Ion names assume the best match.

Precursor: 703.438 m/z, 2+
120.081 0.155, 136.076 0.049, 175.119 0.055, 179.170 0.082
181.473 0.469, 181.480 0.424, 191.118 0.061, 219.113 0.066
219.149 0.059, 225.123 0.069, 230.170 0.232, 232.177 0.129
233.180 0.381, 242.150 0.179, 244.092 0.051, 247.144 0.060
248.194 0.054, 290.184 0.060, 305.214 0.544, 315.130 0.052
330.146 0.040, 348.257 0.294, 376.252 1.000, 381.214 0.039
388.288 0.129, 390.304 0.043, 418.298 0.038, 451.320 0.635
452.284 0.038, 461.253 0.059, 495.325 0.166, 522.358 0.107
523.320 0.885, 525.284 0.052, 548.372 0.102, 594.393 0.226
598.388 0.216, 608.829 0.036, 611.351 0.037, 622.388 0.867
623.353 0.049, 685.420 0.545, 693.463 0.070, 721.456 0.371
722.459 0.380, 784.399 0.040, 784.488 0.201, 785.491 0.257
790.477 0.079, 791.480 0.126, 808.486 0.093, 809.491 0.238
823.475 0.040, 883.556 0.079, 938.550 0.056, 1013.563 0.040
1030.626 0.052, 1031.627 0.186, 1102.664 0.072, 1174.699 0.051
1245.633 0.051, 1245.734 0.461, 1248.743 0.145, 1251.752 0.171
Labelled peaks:
mz,ion
451.32,y1
598.39,y2
685.42,y3
784.49,y4
883.56,y5
1030.63,y6
376.25,b1
523.32,b2
622.39,b3
721.46,b4
808.49,b5
790.48,b5-H2O
348.26,a1
495.33,a2
594.39,a3
693.46,a4
219.15,internal FV-CO
247.14,internal FV
120.08,imm. F
305.21,whole tag
Ranked matches: {"(tmtpro)-AFVVSFK(tmtpro)": "99%"}
PTMs: a TMTpro tag on the N-terminus and a TMTpro tag on K7
Calculated monoisotopic mass: 1404.8626 Da
Bond coverage: 6 of 6
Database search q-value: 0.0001
Source protein: Phosphopantothenate--cysteine ligase (Ppcs, Q8VDG5)
Position in protein: 225-231
Protein's organism: Mus musculus

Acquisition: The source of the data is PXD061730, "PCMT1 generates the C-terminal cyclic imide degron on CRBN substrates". Organisms in this study: Homo sapiens and Mus musculus. Conditions of this sample: run type: fraction series; material: hippocampus; tmt channels: wild type and Crbn knockout mice (4 each); fraction: 14. Digest: trypsin. Spectra were acquired by HCD fragmentation; the instrument was Orbitrap Eclipse.